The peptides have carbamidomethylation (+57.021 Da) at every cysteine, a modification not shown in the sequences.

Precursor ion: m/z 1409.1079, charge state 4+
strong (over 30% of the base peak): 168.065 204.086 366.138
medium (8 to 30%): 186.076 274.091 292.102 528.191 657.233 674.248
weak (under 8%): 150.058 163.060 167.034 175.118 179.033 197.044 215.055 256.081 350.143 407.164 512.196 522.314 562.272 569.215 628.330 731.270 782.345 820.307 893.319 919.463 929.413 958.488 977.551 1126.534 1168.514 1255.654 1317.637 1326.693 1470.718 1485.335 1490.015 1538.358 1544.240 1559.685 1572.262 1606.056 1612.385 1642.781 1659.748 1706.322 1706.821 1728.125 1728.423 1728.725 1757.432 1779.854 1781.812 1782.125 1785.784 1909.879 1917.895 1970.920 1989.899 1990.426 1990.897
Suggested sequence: NPNNDQVFPNGTLAPSIPIWGGSWR carrying about 2895 Da of N-glycan of unsettled composition, taking the precursor as the M+1 isotope peak
Posterior probability: 0.90
Assigned peaks:
175.118 → y1
562.272 → y5
958.488 → y8
1255.654 → y11
628.330 → y11++
1326.693 → y12
782.345 → b7
929.413 → b8
1779.854 → b17
168.065 → ox HexNAc-2H2O
186.076 → ox HexNAc-H2O
204.086 → ox HexNAc
274.091 → ox NeuAc-H2O
292.102 → ox NeuAc
366.138 → ox HexHexNAc
512.196 → ox HexHexNAcFuc
528.191 → ox Hex2HexNAc
657.233 → ox HexHexNAcNeuAc
1470.718 → Y1++
1572.262 → Y2++

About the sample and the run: Tissue samples come in paired C and N pieces from nine donors (G2–G10), possibly cancer and adjacent normal tissue. Plasma and RB samples were processed in triplicate with additional pretreatment variants (SMSC, RPR). Digestion was done with trypsin. Acquired with HCD fragmentation.